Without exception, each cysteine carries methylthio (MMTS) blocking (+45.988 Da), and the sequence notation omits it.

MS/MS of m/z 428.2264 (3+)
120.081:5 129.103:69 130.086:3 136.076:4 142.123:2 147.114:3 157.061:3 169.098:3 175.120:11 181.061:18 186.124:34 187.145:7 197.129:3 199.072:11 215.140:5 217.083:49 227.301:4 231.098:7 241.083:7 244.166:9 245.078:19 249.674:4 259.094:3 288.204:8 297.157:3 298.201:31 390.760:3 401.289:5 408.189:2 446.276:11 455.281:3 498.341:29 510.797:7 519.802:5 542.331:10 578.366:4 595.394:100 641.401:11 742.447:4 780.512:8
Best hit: DEEEGKPPLLR
How sure: 99%
Modifications: none; Molecular formula: C55H91N15O20; Calculated monoisotopic mass: 1281.6565 Da; Explained intensity: 66%; Neutral mass: 1281.657 Da
Peak labels:
120.081 5 unknown
129.103 69 unknown
130.086 3 unknown
136.076 4 unknown
142.123 2 unknown
147.114 3 unknown
157.061 3 unknown
169.098 3 unknown
175.120 11 y1
181.061 18 unknown
186.124 34 internal GK
187.145 7 unknown
197.129 3 unknown
199.072 11 unknown
215.140 5 unknown
217.083 49 a2
227.301 4 unknown
231.098 7 internal EE-CO
241.083 7 internal EE-H2O
244.166 9 unknown
245.078 19 b2
249.674 4 y4(2+)
259.094 3 internal EE
288.204 8 y2
297.157 3 unknown
298.201 31 y5(2+)
390.760 3 y7(2+)
401.289 5 y3
408.189 2 unknown
446.276 11 y8-H2O(2+)
455.281 3 y8(2+)
498.341 29 y4
510.797 7 y9-H2O(2+)
519.802 5 y9(2+)
542.331 10 unknown
578.366 4 y5-NH3
595.394 100 y5
641.401 11 unknown
742.447 4 unknown
780.512 8 y7

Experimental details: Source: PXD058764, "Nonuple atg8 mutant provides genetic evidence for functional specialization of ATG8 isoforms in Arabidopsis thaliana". Derived from Arabidopsis thaliana. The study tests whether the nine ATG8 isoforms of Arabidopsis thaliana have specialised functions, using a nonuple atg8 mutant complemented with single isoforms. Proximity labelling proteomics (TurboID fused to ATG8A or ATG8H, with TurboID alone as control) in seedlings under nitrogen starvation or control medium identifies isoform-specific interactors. Conditions of this sample: strain: Col-0; material: seedlings, 7-day-old; extract: streptavidin pull-down of biotinylated proteins, on-bead trypsin digest. Protease: trypsin. Spectra from Orbitrap Exploris 480, fragmentation method HCD.